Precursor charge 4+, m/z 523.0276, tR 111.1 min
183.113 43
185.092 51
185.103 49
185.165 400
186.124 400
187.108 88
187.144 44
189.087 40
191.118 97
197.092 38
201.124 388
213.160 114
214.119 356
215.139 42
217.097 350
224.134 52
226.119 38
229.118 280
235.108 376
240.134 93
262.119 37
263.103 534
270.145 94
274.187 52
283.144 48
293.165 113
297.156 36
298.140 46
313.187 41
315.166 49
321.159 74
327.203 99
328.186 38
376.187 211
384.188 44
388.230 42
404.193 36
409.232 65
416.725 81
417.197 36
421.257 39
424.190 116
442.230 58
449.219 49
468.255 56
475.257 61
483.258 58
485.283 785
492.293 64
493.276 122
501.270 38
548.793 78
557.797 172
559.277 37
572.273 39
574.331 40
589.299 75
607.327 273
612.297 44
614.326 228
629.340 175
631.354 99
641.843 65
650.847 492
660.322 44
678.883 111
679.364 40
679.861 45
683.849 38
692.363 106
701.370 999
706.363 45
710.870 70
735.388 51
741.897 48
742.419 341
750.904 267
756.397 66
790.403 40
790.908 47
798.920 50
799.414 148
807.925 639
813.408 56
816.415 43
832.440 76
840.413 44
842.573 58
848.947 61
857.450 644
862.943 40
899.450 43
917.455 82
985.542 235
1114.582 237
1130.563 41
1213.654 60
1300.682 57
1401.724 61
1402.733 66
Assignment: FDLVNVTSVEKDKEPNVR
Est. probability: 0.99
PTMs: none
Elemental formula: C91H149N25O31
Monoisotopic mass: 2088.0851 Da
Error: -1.8 ppm
Share of listed intensity explained: 76%
Bond coverage: 15 of 17
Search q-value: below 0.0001
Protein match: DUF3467 domain-containing protein (CT0924, Q8KDX0)
Species: Chlorobaculum tepidum
Order not shown by the fragments: F1-D2, V17-R18
Explained peaks: y12 2+ 701.370, y4 485.283, y7 857.450, y14 2+ 807.925, b2 263.103, y11 2+ 650.847, int. LV-CO 185.165, int. VN-CO 186.124, int. VT 201.124, a2 235.108, int. VN 214.119, y6 742.419, int. DL 229.118, y10 2+ 607.327, y13 2+ 750.904, y9 1114.582, y8 985.542, y5 614.326, b3 376.187, y9 2+ 557.797, y14-NH3 2+ 799.414, y8 2+ 493.276, int. LV 213.160, y12-H2O 2+ 692.363, int. LVN 327.203, int. SV 187.108, y9-H2O 2+ 548.793, b5 589.299, y12 M+1 1402.733, y11-H2O 2+ 641.843, y12 1401.724, b4 475.257, y15-NH3 2+ 848.947, y10 1213.654, int. DLVN 442.230, y11 1300.682, y4-NH3 468.255, y2 274.187, y14-H2O 2+ 798.920, int. NVT 315.166, y13-H2O 2+ 741.897, b16-H2O 2+ 899.450, int. VT-H2O 183.113, y3 388.230, int. VNV 313.187, int. TS 189.087, b5-NH3 572.273, int. EKDK 501.270, int. DLV 328.186, int. NVT-H2O 297.156, int. TSVE 417.197

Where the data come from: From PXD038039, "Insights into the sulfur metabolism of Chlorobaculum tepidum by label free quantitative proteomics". organism=Chlorobaculum tepidum TLS. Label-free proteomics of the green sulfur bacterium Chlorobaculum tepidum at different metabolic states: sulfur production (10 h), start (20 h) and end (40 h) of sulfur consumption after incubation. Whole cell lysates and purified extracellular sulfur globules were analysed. Sample details: material: whole cell lysate; time: 40 hours post incubation. The digest was prepared with trypsin. The data were collected using HCD fragmentation.